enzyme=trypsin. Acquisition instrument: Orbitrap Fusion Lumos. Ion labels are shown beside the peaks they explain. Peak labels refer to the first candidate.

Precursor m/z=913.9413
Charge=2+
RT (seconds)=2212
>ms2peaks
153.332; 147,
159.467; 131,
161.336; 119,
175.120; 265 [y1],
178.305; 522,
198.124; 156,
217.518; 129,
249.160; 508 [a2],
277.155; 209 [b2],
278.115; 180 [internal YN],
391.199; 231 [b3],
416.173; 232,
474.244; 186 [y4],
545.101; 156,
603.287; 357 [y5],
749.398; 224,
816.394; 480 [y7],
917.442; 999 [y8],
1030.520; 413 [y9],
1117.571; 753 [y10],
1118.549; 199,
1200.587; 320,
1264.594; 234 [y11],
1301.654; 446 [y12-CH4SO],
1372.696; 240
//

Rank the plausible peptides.
IYNATM[Oxidation]SITNVENANR
Probability: 99%

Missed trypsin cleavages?
The peptide contains none.